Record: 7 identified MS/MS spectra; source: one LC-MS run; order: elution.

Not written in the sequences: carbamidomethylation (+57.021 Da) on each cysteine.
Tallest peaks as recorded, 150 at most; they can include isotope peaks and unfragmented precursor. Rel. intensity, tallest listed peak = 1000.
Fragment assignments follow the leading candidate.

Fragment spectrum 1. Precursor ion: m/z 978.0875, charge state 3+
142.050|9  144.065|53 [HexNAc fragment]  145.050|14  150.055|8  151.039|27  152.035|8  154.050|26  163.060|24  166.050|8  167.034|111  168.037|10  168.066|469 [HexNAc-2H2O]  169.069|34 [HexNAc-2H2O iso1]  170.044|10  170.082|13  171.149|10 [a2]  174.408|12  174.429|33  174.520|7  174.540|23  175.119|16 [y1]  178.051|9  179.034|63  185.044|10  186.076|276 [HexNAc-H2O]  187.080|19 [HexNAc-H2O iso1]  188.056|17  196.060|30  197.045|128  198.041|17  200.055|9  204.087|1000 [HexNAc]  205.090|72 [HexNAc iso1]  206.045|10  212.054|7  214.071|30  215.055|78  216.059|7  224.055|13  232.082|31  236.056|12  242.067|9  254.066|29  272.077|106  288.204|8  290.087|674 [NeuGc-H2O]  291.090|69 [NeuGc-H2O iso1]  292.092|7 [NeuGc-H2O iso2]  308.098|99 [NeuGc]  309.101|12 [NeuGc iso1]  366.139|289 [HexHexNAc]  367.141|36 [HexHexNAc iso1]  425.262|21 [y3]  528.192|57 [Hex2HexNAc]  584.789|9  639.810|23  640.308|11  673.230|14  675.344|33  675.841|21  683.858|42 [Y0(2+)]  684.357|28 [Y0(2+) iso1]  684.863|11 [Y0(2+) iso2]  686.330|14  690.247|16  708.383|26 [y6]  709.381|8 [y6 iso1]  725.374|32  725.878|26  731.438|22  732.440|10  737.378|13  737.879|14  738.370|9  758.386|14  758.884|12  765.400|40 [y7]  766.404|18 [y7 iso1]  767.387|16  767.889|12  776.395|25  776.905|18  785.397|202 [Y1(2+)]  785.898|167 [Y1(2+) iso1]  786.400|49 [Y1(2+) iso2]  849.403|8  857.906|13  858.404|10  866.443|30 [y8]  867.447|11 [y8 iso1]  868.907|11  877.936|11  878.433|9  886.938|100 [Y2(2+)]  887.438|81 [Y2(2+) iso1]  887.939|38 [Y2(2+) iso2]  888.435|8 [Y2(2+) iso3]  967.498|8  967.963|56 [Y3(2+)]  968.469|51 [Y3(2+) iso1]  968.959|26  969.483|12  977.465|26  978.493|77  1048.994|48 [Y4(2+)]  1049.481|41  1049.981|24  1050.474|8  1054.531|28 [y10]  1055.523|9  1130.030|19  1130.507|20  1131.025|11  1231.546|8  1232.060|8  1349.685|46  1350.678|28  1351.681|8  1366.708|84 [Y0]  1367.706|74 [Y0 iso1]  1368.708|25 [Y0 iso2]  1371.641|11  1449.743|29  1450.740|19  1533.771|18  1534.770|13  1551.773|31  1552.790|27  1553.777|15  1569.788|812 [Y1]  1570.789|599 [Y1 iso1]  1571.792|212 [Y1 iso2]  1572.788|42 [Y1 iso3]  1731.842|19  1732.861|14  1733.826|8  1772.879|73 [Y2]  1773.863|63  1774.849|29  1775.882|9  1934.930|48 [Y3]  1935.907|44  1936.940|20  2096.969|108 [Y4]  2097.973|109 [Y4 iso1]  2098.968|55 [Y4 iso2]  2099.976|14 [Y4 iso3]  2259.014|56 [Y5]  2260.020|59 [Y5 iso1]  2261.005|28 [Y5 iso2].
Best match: VVN[+1564.5397]STTGPGEHLR at M+1 (probable)

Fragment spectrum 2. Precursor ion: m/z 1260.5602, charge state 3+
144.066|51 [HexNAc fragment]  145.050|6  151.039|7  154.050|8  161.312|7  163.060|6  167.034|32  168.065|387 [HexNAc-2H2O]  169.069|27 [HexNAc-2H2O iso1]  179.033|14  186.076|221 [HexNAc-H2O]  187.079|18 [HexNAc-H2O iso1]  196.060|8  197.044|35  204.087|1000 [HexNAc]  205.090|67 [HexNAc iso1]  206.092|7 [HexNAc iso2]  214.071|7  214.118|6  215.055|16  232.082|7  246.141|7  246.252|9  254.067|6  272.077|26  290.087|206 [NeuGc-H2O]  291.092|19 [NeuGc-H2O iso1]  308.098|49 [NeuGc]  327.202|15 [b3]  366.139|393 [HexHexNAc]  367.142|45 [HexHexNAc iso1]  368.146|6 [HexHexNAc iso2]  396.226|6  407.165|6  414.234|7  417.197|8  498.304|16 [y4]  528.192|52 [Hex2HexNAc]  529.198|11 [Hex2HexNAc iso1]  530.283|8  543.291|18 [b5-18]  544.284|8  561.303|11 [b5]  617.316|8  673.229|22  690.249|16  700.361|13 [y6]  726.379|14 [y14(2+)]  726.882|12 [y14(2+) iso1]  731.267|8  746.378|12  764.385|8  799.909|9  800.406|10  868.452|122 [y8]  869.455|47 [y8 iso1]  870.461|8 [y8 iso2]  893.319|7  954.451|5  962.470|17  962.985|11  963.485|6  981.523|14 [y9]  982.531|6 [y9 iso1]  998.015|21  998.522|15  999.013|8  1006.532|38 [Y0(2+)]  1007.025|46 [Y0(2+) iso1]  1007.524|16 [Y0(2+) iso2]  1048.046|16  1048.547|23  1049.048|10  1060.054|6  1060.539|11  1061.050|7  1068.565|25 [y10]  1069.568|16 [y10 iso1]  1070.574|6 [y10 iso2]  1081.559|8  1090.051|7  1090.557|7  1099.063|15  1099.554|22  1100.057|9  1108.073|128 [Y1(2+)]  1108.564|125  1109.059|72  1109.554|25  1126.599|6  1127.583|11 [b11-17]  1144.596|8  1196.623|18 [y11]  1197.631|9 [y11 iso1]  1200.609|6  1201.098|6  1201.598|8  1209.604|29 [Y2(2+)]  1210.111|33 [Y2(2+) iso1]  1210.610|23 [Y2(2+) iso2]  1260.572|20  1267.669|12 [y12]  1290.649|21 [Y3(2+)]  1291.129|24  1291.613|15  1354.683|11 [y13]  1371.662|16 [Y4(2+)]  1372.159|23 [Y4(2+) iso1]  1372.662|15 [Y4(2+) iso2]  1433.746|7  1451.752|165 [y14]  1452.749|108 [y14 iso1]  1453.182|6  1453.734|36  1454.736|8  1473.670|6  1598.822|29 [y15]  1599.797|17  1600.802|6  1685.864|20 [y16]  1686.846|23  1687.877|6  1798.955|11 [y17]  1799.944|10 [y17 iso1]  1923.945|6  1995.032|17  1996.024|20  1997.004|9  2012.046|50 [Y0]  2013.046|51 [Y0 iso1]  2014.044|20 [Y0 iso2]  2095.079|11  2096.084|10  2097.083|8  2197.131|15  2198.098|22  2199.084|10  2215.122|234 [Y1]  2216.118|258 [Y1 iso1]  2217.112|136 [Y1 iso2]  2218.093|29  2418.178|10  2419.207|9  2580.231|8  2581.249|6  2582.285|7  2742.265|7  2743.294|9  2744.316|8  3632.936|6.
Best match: VN[+1767.6191]LSFPSAQSLPASDTHLK (probable)

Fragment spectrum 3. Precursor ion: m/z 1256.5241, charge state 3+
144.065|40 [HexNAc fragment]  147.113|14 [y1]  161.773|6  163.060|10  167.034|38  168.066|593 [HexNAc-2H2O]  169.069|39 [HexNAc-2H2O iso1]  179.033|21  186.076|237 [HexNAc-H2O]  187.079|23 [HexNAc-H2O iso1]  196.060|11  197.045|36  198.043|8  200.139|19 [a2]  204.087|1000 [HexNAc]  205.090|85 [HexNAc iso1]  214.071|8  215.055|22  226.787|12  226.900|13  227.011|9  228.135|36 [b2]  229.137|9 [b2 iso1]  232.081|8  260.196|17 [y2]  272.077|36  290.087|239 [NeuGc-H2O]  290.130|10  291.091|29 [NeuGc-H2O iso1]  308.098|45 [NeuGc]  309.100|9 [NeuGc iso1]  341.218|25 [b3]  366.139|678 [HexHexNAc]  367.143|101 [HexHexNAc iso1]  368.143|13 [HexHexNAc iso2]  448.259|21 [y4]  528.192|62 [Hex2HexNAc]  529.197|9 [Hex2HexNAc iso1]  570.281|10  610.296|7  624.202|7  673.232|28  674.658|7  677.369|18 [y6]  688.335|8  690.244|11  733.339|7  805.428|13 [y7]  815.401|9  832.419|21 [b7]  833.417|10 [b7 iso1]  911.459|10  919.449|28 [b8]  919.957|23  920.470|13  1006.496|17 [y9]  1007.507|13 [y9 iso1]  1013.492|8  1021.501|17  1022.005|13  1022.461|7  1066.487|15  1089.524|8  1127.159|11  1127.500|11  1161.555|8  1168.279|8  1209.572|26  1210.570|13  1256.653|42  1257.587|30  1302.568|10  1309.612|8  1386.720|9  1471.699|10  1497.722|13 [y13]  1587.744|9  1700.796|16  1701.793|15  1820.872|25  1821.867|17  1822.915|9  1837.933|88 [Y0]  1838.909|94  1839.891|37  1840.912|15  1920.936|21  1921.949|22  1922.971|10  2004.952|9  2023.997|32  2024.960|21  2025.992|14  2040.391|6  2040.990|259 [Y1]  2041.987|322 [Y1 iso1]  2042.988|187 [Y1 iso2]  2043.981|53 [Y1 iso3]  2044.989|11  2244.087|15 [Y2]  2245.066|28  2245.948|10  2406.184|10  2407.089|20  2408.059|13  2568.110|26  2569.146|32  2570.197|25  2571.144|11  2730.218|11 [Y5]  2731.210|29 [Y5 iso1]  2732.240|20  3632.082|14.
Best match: NLINDYVSN[+1929.6719]QTQGMIK (probable)

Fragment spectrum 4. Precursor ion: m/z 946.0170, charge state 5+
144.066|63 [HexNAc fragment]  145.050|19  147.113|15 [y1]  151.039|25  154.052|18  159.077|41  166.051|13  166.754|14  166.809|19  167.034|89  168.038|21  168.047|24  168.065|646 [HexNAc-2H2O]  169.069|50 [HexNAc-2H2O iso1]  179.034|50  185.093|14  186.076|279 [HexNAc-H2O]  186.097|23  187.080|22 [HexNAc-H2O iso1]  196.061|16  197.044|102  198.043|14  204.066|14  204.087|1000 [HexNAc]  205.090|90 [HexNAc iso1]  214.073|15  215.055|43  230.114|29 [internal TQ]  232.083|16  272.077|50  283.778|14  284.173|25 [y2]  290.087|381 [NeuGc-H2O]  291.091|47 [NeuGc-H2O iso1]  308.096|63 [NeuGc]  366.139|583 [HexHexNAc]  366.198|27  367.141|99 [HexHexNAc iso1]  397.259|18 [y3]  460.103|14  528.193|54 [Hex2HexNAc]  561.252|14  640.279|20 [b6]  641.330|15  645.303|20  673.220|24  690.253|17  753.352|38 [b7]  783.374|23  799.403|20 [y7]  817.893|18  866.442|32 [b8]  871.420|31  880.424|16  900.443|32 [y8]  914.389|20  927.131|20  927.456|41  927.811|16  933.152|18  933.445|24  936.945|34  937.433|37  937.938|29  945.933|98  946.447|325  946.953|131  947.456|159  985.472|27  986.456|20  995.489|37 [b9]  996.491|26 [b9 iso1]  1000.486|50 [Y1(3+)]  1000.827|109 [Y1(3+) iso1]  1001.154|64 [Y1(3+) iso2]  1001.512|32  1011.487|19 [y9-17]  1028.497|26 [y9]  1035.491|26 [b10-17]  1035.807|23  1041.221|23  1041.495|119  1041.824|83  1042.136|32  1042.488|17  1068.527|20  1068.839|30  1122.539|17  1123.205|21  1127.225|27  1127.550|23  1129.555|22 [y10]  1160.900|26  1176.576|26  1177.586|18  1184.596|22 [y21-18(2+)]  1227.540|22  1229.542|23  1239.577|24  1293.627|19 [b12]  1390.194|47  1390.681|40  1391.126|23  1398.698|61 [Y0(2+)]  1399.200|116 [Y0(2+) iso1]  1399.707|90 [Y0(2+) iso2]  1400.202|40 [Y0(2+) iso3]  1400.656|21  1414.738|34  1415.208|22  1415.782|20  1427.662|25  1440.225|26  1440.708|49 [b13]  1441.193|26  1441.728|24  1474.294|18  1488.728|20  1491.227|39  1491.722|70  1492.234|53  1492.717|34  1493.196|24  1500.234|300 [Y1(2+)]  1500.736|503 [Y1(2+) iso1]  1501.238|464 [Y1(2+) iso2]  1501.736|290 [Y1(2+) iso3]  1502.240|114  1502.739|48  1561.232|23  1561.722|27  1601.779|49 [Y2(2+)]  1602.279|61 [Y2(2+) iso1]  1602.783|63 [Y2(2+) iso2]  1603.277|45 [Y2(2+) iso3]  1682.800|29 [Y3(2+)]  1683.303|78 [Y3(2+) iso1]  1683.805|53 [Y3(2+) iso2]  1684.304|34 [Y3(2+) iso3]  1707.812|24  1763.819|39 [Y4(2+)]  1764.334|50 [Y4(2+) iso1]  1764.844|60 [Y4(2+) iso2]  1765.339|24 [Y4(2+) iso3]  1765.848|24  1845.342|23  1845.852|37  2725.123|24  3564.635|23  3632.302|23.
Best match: GDTHTQILEGLQFN[+1929.6719]LTQTSEADIHK (probable)

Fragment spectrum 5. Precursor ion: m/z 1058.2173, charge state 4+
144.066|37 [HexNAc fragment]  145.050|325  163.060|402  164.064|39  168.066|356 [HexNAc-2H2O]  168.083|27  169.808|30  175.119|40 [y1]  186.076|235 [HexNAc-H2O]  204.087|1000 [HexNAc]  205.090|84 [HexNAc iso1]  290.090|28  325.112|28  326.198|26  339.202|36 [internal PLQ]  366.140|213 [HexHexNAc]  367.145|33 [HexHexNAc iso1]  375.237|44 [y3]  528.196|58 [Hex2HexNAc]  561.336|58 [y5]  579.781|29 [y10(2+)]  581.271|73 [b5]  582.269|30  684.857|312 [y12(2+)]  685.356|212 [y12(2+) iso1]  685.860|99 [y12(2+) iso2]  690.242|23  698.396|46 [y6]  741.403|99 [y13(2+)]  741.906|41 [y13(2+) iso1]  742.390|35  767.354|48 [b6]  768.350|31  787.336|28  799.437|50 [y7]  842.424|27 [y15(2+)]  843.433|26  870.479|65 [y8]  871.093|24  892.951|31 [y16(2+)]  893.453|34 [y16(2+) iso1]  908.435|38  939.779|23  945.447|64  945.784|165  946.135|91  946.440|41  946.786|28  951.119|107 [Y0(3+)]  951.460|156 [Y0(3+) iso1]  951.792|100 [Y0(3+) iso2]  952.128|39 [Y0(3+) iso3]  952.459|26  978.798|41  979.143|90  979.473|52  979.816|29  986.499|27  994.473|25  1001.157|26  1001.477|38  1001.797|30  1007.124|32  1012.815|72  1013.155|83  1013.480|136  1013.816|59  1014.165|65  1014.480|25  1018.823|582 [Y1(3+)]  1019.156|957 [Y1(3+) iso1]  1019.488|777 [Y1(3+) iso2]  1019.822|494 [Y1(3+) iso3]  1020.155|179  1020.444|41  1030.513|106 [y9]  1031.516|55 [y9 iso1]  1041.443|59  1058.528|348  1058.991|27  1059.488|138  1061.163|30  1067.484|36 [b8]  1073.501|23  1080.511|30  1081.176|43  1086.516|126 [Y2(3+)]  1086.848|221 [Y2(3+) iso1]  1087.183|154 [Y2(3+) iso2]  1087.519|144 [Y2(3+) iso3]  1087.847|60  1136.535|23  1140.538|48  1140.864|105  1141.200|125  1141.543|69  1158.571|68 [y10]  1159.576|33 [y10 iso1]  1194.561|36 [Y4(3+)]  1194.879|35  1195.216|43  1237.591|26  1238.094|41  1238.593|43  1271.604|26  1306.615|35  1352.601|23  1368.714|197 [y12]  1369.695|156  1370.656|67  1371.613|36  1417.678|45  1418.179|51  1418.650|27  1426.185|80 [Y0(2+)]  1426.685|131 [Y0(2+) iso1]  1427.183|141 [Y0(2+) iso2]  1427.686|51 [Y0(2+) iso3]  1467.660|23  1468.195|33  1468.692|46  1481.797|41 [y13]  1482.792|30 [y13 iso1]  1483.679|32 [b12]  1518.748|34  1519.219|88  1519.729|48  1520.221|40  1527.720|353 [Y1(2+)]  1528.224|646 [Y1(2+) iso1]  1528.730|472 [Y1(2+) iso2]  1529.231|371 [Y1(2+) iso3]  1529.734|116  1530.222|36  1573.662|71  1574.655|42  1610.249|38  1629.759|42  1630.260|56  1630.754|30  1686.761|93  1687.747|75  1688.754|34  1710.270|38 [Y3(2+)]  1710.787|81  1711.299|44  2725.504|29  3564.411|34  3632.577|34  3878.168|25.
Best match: DTVQHWN[+1378.4757]WTSDLPLQCATHSVSIR (probable)

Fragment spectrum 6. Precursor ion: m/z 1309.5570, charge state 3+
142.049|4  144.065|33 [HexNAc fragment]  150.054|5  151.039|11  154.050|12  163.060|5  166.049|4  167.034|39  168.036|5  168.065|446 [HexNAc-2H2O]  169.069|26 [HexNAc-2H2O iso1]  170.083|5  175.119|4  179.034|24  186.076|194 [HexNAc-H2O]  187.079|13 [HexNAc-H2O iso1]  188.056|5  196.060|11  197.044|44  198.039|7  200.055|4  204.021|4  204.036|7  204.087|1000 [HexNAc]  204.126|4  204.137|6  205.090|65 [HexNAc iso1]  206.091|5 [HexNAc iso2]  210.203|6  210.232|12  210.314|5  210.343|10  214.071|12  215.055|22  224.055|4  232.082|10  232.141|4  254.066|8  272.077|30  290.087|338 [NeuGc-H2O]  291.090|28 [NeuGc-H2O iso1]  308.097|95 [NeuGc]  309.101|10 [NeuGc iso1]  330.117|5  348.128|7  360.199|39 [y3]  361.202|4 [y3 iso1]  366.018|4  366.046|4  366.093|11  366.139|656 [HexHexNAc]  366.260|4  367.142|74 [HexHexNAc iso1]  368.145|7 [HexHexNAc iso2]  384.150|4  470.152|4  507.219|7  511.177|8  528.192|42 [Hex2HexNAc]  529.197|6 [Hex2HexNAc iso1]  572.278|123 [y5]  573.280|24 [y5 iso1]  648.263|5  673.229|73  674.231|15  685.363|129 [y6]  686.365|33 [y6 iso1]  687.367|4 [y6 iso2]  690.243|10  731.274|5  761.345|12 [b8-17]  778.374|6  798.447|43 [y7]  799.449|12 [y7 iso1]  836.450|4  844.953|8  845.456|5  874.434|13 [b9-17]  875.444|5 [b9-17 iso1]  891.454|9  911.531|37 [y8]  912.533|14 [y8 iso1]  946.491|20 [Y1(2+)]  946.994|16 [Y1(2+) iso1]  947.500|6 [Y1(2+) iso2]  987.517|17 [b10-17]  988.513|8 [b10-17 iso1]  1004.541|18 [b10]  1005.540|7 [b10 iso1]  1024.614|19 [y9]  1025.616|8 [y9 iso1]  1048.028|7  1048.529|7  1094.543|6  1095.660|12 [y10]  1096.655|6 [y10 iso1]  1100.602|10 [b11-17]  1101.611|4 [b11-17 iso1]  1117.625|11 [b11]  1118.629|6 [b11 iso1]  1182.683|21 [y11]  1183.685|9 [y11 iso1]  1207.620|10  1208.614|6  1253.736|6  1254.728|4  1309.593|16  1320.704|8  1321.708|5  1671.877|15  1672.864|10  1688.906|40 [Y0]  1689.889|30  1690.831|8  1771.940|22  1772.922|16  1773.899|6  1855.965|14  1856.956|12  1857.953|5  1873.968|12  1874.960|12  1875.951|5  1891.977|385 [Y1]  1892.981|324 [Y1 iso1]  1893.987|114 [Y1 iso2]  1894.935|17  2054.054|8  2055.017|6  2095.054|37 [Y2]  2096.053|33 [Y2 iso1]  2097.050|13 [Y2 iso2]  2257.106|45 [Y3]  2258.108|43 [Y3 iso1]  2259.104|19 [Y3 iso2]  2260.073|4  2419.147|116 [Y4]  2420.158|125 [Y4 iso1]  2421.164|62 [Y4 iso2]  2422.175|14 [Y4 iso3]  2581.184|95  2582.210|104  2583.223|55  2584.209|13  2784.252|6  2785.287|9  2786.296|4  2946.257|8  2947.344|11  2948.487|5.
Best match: YTGN[+2236.7623]ASALLILPDQGR at M+1 (probable)

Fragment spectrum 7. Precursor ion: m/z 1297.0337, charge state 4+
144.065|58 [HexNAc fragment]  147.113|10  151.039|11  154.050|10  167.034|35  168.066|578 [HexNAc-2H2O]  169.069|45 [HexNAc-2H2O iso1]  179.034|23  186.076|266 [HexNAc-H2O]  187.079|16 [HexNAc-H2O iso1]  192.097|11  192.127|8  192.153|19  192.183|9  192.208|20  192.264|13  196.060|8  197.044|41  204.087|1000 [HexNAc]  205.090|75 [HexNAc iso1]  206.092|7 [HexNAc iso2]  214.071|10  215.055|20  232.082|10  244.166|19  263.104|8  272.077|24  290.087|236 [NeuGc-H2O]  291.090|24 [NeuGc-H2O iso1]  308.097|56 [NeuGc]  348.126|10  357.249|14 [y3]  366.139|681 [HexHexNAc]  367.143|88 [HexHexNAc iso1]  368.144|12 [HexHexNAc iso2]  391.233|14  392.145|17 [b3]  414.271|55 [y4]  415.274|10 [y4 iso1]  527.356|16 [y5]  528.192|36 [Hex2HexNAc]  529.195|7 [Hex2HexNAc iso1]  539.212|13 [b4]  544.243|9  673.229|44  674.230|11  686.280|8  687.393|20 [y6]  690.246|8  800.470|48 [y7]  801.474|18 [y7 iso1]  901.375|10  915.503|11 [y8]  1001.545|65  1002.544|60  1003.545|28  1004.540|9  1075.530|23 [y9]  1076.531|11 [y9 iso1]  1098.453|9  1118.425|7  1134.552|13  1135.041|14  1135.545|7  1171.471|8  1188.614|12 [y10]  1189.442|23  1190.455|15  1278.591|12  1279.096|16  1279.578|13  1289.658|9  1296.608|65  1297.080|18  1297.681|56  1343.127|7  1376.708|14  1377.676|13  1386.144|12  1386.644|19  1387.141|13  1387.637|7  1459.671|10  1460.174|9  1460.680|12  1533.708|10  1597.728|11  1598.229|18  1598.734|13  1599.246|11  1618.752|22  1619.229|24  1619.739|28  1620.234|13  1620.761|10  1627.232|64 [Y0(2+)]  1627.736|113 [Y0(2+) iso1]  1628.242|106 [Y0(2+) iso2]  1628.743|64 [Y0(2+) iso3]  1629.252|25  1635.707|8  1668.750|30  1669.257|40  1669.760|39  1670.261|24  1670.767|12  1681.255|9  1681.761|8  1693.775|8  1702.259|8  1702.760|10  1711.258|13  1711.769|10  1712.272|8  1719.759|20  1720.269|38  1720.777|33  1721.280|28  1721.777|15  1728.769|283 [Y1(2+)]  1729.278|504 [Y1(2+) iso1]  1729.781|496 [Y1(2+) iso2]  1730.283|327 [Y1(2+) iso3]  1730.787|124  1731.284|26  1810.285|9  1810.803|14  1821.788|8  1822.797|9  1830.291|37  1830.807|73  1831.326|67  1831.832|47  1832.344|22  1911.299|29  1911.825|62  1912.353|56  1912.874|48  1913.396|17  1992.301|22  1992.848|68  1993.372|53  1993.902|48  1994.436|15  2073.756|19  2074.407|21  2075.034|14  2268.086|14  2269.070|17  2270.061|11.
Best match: FDEFFSQGCAPGYEKN[+1929.6719]STLCDLCIGPLK at M+2 (probable)

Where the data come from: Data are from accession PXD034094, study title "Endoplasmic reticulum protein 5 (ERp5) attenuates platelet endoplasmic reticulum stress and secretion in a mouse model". The specimen is from Mus musculus. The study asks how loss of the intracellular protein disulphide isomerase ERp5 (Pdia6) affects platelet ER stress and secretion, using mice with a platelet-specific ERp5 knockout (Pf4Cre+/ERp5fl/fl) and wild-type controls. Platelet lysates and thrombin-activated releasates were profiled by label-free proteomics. The sample: genotype: wild type; material: platelet releasate; treatment: thrombin 0.5 U/ml; time: 5 min; sex: male. Digested with trypsin. MS instrument: Q Exactive HF | fragmentation: HCD.